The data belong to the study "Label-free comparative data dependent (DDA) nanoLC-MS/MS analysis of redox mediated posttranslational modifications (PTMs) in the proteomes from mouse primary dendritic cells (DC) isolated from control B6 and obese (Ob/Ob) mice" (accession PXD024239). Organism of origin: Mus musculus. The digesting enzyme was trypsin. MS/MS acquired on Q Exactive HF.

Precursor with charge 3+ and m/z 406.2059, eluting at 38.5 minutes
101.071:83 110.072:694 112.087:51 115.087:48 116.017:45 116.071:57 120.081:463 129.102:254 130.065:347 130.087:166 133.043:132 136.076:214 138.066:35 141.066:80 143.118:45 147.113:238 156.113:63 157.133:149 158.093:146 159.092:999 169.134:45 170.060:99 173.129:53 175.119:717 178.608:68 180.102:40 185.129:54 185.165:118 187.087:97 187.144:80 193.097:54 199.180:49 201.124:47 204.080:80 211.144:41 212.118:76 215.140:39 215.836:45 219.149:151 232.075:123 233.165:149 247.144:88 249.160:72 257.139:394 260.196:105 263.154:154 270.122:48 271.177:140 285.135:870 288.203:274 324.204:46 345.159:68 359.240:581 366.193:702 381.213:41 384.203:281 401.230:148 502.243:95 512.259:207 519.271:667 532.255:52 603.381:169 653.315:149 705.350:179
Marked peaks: 101.071 imm Q | 110.072 imm H | 112.087 imm R-NH3 | 120.081 imm F | 133.043 imm C(cam) | 157.133 int(AL-CO) | 158.093 y1-NH3 | 159.092 imm W | 175.119 y1 | 185.129 int(AL) | 204.080 int(C(cam)A-CO) | 219.149 int(FV-CO) | 232.075 int(C(cam)A) | 247.144 int(FV) | 257.139 a2 | 271.177 y2-NH3 | 285.135 b2 | 288.203 y2 | 345.159 int(C(cam)AL) | 359.240 y3 | 366.193 b3-H2O | 384.203 b3 | 502.243 y4-NH3 | 512.259 b4 | 519.271 y4 | 705.350 y5
Proposed sequence: HFVQWC(cam)ALR, almost certain
Elemental formula: C56H81N17O12S
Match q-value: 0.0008
Protein's organism: Mus musculus
Precursor neutral mass: 1215.596 Da
Order not shown by the fragments: H1-F2